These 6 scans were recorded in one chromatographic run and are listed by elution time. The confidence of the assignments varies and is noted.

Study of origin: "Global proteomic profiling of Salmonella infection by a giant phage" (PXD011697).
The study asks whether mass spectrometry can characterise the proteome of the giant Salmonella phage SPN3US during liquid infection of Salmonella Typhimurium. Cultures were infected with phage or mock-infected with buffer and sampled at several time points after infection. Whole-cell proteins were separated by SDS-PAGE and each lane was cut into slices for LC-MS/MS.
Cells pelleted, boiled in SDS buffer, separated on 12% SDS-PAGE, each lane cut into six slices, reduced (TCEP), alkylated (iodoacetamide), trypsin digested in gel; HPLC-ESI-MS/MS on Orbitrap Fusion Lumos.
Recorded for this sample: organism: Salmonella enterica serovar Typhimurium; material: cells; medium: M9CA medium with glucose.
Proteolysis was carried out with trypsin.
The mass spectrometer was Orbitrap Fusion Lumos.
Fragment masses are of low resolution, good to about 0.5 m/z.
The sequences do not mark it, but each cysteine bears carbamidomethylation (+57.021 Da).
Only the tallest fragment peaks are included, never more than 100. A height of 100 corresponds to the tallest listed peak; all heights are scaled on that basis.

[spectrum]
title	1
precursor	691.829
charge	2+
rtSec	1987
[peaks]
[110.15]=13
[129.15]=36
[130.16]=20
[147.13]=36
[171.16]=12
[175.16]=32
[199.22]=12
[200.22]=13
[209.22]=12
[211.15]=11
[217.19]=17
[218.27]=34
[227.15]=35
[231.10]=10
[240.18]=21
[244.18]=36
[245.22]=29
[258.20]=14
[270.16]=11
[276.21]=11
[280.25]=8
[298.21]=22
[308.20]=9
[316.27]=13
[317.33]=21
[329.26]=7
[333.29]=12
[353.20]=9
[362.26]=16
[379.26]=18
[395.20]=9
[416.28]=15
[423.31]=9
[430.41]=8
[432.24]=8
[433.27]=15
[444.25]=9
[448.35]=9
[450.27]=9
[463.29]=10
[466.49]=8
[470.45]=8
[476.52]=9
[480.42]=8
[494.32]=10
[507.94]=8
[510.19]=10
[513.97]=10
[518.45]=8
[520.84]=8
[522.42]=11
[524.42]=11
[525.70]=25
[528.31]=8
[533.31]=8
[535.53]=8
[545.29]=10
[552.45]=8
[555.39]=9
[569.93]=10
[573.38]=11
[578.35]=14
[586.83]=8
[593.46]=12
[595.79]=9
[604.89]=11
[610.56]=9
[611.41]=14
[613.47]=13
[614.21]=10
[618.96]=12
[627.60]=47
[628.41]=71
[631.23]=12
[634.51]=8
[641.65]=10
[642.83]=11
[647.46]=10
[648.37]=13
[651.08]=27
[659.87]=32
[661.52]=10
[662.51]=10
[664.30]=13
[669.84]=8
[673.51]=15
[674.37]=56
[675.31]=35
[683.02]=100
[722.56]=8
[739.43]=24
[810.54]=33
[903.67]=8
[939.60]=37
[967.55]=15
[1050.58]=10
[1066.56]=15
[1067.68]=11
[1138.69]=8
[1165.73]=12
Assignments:
* 147.13 = y1 +K
* 218.27 = y2 +A
* 317.33 = y3 +V
* 739.43 = y7
* 810.54 = y8 +A
* 939.60 = y9 +E
* 470.45 = y9^2
* 1067.68 = y10 +Q
* 1138.69 = y11 +A
* 569.93 = y11^2
* 613.47 = y12^2 +S
* 245.22 = b2 +[Acetyl]-DS
* 316.27 = b3 +A
* 444.25 = b4 +Q
* 573.38 = b5 +E
* 967.55 = b9
* 1066.56 = b10 +V
* 129.15 = y1-H2O
* 200.22 = y2-H2O
* 722.56 = y7-NH3
* 1050.58 = y10-NH3
* 227.15 = b2-H2O
* 298.21 = b3-H2O
* 555.39 = b5-H2O
* 217.19 = a2
* 416.28 = a4 or y4
* 545.29 = a5 or y5
* 683.02 = parent-H2O^2
* 110.15 = immonium H
Likeliest peptide: [Acetyl]-DSAQEAGHEVVAK
Confidence: 75%
Other candidates: none found

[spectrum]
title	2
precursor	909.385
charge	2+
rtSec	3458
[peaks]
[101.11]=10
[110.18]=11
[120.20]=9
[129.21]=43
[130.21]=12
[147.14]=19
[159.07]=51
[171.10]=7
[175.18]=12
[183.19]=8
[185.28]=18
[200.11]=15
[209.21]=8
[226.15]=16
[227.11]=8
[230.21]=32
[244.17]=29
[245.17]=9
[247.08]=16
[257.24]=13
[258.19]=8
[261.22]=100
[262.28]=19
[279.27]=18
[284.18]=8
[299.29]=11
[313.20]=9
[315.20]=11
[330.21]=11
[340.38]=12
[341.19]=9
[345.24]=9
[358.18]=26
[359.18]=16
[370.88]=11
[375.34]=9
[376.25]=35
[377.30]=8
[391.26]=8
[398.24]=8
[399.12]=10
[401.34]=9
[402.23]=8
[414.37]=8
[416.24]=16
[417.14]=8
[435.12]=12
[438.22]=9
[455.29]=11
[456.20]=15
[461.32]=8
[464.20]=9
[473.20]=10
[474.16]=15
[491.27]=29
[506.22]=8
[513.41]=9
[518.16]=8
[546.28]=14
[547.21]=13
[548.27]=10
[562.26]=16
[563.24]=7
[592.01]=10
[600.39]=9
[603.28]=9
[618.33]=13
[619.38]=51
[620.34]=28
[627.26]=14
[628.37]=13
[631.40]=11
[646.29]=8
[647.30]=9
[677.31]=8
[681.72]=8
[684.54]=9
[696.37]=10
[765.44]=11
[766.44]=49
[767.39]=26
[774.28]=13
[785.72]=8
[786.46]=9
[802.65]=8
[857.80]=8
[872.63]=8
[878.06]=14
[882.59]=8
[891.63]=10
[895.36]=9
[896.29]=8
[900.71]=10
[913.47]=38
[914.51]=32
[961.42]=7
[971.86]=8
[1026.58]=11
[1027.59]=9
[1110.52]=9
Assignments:
* 147.14 = y1 +K
* 261.22 = y2 +N
* 376.25 = y3 +N[Deamidated]
* 491.27 = y4 +D
* 562.26 = y5 +A
* 619.38 = y6 +G
* 766.44 = y7 +F
* 913.47 = y8 +F
* 1026.58 = y9 +I
* 159.07 = b2 +TG
* 230.21 = b3 +A
* 358.18 = b4 +Q
* 473.20 = b5 +D
* 129.21 = y1-H2O
* 244.17 = y2-NH3
* 455.29 = b5-H2O
* 456.20 = b5-NH3
* 627.26 = b7-H2O
* 330.21 = a4
* 900.71 = parent-H2O^2
* 120.20 = immonium F
* 377.30 = y3 isotope
* 563.24 = y5 isotope
* 767.39 = y7 isotope
Likeliest peptide: TGAQDGDM[Oxidation]IFFGADN[Deamidated]NK
Confidence: 55%
Other candidates: TGAQDGDM[Oxidation]IFFGADNN[Deamidated]K (confidence 45%)
Localization is not certain.

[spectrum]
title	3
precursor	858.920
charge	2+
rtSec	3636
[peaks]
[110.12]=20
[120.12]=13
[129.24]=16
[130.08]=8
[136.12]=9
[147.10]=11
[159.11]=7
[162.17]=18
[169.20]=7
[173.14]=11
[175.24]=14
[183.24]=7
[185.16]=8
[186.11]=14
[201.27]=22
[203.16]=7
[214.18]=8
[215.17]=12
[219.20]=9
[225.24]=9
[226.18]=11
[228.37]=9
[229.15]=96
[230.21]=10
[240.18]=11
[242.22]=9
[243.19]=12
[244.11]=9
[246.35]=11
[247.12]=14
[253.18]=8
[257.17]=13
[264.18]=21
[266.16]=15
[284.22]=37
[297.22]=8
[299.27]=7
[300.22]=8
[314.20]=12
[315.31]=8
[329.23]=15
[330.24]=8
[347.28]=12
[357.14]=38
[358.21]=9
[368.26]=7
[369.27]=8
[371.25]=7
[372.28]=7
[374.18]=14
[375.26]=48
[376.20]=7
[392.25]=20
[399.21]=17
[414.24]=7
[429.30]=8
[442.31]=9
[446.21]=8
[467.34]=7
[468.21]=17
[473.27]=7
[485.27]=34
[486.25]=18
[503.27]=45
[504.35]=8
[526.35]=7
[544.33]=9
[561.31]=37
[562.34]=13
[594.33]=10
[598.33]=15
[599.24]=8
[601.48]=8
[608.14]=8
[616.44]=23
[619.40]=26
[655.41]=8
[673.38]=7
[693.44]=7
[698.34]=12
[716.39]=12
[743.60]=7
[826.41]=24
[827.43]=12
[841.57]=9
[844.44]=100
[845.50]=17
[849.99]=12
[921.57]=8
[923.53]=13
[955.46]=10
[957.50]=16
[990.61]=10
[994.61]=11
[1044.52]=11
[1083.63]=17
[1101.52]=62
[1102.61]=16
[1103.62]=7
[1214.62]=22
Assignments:
* 147.10 = y1 +K
* 284.22 = y2 +H
* 399.21 = y3 +D
* 562.34 = y4 +Y
* 619.40 = y5 +G
* 844.44 = y7 +PQ
* 957.50 = y8 +L
* 1044.52 = y9 +S
* 1101.52 = y10 +G
* 1214.62 = y11 +L
* 608.14 = y11^2
* 247.12 = b2 +[Acetyl]-FG
* 375.26 = b3 +Q
* 503.27 = b4 +Q
* 616.44 = b5 +L
* 673.38 = b6 +G
* 266.16 = y2-H2O
* 544.33 = y4-H2O
* 826.41 = y7-H2O
* 229.15 = b2-H2O
* 357.14 = b3-H2O
* 485.27 = b4-H2O
* 598.33 = b5-H2O
* 655.41 = b6-H2O
* 162.17 = a1
* 219.20 = a2
* 347.28 = a3
* 849.99 = parent-H2O^2
* 110.12 = immonium H
* 120.12 = immonium F
* 136.12 = immonium Y
* 376.20 = b3 isotope
* 504.35 = b4 isotope
* 845.50 = y7 isotope
* 1102.61 = y10 isotope
Likeliest peptide: [Acetyl]-FGQQLGSLPQGYDHK
Confidence: 75%
Other candidates: none found

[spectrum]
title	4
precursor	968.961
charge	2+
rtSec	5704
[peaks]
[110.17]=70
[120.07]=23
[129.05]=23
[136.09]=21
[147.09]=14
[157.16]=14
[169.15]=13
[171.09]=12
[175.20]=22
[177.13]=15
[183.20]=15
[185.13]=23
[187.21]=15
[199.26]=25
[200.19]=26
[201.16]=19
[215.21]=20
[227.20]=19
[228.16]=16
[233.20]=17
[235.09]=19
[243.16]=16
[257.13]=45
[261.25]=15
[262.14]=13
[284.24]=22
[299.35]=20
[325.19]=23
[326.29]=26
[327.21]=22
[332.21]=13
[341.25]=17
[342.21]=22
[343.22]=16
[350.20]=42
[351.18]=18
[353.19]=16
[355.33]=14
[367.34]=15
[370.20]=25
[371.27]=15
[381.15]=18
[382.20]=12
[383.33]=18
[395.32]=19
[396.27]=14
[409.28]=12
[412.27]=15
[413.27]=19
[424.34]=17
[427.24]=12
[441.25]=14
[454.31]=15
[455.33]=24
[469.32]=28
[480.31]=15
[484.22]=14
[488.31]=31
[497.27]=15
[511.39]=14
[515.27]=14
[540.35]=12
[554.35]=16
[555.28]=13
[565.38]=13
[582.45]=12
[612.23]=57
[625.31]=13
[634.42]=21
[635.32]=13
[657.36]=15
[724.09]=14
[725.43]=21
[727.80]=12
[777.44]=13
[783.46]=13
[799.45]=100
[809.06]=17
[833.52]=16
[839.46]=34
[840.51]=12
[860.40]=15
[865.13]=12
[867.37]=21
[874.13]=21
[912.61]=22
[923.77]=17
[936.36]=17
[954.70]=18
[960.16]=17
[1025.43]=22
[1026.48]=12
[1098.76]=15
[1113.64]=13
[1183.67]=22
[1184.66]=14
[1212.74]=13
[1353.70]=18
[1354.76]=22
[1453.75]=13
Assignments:
* 175.20 = y1 +R
* 488.31 = y4 +AIE
* 799.45 = y7 +PVD
* 912.61 = y8 +I
* 1098.76 = y9 +W
* 1212.74 = y10 +N
* 235.09 = b2 +HD[Dehydrated]
* 350.20 = b3 +D
* 497.27 = b4 +F
* 612.23 = b5 +D
* 725.43 = b6 +L
* 839.46 = b7 +N
* 1025.43 = b8 +W
* 157.16 = y1-H2O
* 332.21 = b3-H2O
* 469.32 = a4
* 960.16 = parent-H2O^2
* 120.07 = immonium F
* 840.51 = b7 isotope
* 1026.48 = b8 isotope
Likeliest peptide: HD[Dehydrated]DFDLNWIPVDAIER
Confidence: 70%
Other candidates: HDD[Dehydrated]FDLNWIPVDAIER (confidence 10%)
Localization is not certain.

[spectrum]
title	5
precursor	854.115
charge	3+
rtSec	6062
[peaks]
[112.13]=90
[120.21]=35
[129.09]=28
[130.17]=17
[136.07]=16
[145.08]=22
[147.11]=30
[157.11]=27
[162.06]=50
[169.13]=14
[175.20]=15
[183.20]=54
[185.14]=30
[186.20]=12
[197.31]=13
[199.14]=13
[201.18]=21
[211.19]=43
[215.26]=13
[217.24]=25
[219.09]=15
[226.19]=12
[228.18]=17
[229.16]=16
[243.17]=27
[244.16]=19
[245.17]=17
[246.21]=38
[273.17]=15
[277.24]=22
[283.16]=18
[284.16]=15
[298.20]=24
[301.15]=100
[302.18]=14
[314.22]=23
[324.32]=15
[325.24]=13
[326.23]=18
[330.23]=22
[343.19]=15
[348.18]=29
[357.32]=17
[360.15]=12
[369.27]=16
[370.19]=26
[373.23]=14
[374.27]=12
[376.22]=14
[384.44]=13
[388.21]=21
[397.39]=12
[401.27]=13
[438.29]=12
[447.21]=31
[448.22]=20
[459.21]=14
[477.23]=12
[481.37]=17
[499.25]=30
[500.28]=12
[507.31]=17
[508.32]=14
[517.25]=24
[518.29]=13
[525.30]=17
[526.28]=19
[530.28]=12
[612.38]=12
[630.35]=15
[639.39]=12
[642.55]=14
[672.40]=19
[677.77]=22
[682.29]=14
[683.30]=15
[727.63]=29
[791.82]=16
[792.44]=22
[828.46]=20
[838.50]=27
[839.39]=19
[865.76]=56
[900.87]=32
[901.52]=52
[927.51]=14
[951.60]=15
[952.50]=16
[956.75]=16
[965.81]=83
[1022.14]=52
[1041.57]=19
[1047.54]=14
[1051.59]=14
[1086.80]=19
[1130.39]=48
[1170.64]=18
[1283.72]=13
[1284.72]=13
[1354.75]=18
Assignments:
* 147.11 = y1 +K
* 246.21 = y2 +V
* 672.40 = y6
* 828.46 = y7 +R
* 927.51 = y8 +V
* 1041.57 = y9 +N
* 1170.64 = y10 +E
* 1283.72 = y11 +L
* 642.55 = y11^2
* 1354.75 = y12 +A
* 727.63 = y13^2 +V
* 865.76 = y15^2 +FE
* 900.87 = y16^2 +A
* 965.81 = y17^2 +E
* 1022.14 = y18^2 +L
* 1086.80 = y19^2 +E
* 145.08 = b2 +SG
* 273.17 = b3 +K
* 388.21 = b4 +N[Deamidated]
* 517.25 = b5 +E
* 630.35 = b6 +L
* 129.09 = y1-H2O
* 228.18 = y2-H2O
* 370.19 = b4-H2O
* 499.25 = b5-H2O
* 612.38 = b6-H2O
* 120.21 = immonium F
* 500.28 = b5-H2O isotope
* 1284.72 = y11 isotope
Likeliest peptide: SGKN[Deamidated]ELEAFEVALENVRPTVEVK isolated at M+1
Confidence: 90%
Other candidates: none found

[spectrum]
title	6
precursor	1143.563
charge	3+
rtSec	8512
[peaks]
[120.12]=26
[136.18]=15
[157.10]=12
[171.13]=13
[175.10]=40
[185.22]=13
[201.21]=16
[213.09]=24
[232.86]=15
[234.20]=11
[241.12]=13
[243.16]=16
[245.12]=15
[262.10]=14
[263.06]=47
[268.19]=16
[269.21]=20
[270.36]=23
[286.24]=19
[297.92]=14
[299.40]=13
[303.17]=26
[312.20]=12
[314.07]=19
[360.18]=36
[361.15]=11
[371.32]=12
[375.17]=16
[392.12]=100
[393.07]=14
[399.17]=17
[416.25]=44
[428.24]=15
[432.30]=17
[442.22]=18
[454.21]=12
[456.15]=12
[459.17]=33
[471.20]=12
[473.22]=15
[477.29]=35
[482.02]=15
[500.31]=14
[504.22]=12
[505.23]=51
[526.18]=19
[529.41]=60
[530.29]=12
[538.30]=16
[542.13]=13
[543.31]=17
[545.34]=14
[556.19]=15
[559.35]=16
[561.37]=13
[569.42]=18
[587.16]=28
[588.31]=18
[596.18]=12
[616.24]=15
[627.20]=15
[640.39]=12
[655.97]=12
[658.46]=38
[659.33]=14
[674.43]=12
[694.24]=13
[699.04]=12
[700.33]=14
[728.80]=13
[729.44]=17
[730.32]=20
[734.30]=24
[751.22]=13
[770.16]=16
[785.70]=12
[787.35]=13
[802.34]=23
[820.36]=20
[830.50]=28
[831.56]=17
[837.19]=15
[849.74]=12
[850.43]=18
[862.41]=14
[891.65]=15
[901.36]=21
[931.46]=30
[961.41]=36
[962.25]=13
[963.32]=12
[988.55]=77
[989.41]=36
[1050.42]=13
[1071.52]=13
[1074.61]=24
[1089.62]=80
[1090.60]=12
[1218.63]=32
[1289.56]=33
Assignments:
* 175.10 = y1 +R
* 303.17 = y2 +Q
* 416.25 = y3 +L
* 529.41 = y4 +L
* 658.46 = y5 +E
* 729.44 = y6 +A
* 830.50 = y7 +T
* 931.46 = y8 +T
* 988.55 = y9 +G
* 1089.62 = y10 +T
* 1218.63 = y11 +E
* 1289.56 = y12 +A
* 263.06 = b2 +FD
* 392.12 = b3 +E
* 505.23 = b4 +I
* 157.10 = y1-H2O
* 640.39 = y5-H2O
* 245.12 = b2-H2O
* 120.12 = immonium F
* 393.07 = b3 isotope
* 530.29 = y4 isotope
* 659.33 = y5 isotope
* 831.56 = y7 isotope
* 989.41 = y9 isotope
* 1090.60 = y10 isotope
Likeliest peptide: FDEIPDFVQFAGVLADCTLAETGTTAELLQR isolated at M+1
Confidence: 50%
Other candidates: FDEIPDFVQ[Deamidated]FAGVLANCTLAETGTTAELLQR isolated at M+1 (confidence 20%); FDEIPDFVQFAGVLAN[Deamidated]CTLAETGTTAELLQR isolated at M+1 (confidence 20%)